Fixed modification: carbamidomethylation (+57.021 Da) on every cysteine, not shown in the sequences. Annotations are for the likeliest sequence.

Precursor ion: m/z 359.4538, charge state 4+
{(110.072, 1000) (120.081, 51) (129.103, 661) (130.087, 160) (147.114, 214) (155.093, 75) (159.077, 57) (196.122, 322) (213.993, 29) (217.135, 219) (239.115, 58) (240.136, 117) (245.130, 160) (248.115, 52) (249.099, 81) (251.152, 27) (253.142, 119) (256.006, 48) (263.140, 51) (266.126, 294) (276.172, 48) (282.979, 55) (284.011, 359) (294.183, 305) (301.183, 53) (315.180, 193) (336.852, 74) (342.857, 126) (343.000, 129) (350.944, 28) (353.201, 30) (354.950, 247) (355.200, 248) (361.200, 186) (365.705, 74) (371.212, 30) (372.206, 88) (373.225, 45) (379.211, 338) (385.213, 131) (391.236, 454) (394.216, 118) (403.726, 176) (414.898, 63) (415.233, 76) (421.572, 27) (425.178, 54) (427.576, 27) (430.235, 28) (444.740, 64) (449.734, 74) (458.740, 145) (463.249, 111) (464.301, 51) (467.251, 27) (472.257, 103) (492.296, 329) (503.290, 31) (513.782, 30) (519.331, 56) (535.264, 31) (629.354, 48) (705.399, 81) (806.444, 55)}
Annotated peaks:
  110.072 imm H
  120.081 imm F
  129.103 y1-H2O
  130.087 y1-NH3
  147.114 y1
  159.077 int. TG
  196.122 y3(2+)
  217.135 int. PF-CO
  239.115 int. HT
  245.130 int. PF
  248.115 b2-H2O
  249.099 b2-NH3
  251.152 int. IH
  266.126 b2
  276.172 y2-H2O
  294.183 y2
  315.180 b5(2+)
  353.201 y6(2+)
  354.950 precursor-H2O(4+)
  355.200 precursor-NH3(4+)
  361.200 b3-H2O
  365.705 b6(2+)
  373.225 y3-H2O
  379.211 b3
  385.213 b7-H2O(2+)
  391.236 y3
  394.216 b7(2+)
  403.726 y7(2+)
  425.178 int. HTGE
  430.235 b11(3+)
  449.734 b8-H2O(2+)
  458.740 b8(2+)
  463.249 y8-H2O(2+)
  464.301 a4
  472.257 y8(2+)
  492.296 b4
  513.782 b9-H2O(2+)
  519.331 y4
  629.354 b5
  705.399 y6
  806.444 y7
First choice: HQIIHTGEKPFK
Estimated confidence: 98%
Modified residues: none
Formula: C66H103N19O17
Mass error: +5.7 ppm
Explained intensity: 80%
Precursor neutral mass: 1433.786 Da

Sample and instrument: The sample was obtained from Homo sapiens. Spectra were acquired by HCD fragmentation.